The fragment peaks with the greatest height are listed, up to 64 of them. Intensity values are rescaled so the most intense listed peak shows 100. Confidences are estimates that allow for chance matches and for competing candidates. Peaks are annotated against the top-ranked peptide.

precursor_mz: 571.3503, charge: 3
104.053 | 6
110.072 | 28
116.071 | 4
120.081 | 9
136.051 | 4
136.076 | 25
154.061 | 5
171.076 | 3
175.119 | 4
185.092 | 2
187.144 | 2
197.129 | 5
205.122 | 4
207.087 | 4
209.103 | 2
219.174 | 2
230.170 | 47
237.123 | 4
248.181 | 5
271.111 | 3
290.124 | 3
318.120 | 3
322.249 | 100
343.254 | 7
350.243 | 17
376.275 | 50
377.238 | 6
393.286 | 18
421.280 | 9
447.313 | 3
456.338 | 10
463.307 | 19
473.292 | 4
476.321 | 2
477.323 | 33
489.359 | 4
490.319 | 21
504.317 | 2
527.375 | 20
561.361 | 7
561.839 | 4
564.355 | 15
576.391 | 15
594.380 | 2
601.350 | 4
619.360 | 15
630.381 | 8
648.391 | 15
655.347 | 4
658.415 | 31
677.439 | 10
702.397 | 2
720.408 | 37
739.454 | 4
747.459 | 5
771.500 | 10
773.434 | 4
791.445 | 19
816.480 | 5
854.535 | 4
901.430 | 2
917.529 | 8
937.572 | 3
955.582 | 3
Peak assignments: y1 +K(tmt) = 376.275, y2 +T = 477.323, y3 +V = 576.391, y4 +Y = 739.454, b1 +(tmt)-L = 343.254, b2 +L = 456.338, b3 +A = 527.375, b4 +M = 658.415, b5 +L = 771.500, b6-H2O = 854.535, b7-H2O = 955.582, Imm-M = 104.053, Imm-Y = 136.076, intact tag = 230.170
Best candidate: (tmt)-LLAMLTTYVTK(tmt)
Confidence: almost certain, 99%
Other candidates: -
Mods: a TMT 6/10/11-plex tag on the N-terminus and a TMT 6/10/11-plex tag on K11
Molecular formula: C74[13C]8H140N14[15N]2O20S
Explained intensity: 36%
Cleavages seen: 9 of 10
Taxon: Mus musculus
Measured neutral mass: 1711.029 Da
Probable second peptide in the scan: (tmt)-FLASVSTVLTSK(tmt), charge 3, m/z 571.02; its peaks: y2 = 463.307, b2 = 490.319, b3 = 561.361, y3 = 564.355, b4 = 648.391, y4 = 677.439, b5 = 747.459

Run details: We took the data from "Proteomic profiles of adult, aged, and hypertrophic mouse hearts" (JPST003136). The specimen is from Mus musculus. enzyme=trypsin. Spectra were recorded on Q Exactive using HCD fragmentation.